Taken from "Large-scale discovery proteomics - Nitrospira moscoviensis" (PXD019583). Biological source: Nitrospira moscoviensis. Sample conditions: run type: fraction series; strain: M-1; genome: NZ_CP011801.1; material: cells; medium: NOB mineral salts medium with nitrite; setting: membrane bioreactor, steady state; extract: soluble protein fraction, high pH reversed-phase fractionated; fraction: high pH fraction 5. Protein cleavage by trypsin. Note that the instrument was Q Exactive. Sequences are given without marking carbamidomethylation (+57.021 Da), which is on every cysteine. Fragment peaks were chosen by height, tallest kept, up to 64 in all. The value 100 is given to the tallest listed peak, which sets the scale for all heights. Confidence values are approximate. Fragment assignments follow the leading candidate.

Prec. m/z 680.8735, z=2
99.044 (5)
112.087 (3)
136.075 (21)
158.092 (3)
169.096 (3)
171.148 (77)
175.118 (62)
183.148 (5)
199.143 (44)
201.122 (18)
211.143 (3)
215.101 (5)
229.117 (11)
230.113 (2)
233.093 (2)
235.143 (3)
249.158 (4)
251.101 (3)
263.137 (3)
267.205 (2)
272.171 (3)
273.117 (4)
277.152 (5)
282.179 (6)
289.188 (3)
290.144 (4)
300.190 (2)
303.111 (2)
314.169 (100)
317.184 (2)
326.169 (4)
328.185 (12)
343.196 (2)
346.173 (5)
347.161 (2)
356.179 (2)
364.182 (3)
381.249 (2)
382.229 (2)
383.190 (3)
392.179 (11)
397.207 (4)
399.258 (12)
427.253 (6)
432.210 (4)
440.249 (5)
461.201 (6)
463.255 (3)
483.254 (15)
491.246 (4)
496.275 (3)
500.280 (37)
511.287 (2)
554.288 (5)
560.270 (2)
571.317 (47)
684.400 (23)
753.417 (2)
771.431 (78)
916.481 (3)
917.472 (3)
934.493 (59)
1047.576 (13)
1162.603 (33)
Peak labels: 175.118 is y1 +R, 290.144 is y2 +D, 500.280 is y4 +PI, 571.317 is y5 +A, 684.400 is y6 +I, 771.431 is y7 +S, 934.493 is y8 +Y, 1047.576 is y9 +L, 1162.603 is y10 +D, 199.143 is b2 +VV, 314.169 is b3 +D, 427.253 is b4 +L, 158.092 is y1-NH3, 273.117 is y2-NH3, 483.254 is y4-NH3, 554.288 is y5-NH3, 753.417 is y7-H2O, 916.481 is y8-H2O, 917.472 is y8-NH3, 171.148 is a2, 399.258 is a4, 169.096 is internal AP, 183.148 is internal PI-CO, 201.122 is internal SI, 211.143 is internal PI, 215.101 is internal VD, 229.117 is internal DL, 233.093 is internal YS-H2O, 249.158 is internal LY-CO, 251.101 is internal YS, 277.152 is internal LY, 282.179 is internal IAP, 326.169 is internal PID, 328.185 is internal VDL, 346.173 is internal LYS-H2O, 364.182 is internal LYS, 392.179 is internal DLY, 397.207 is internal APID, 491.246 is internal VDLY, 112.087 is R-NH3 immonium, 136.075 is Y immonium
Interpretation: VVDLYSIAPIDR
Confidence: 99%
Modifications: none
Chemical formula: C62H101N15O19
Theoretical neutral mass: 1359.7398 Da
Precursor mass error: -5.4 ppm
Matched intensity: 92%
Backbone bonds with an ion: 9 of 11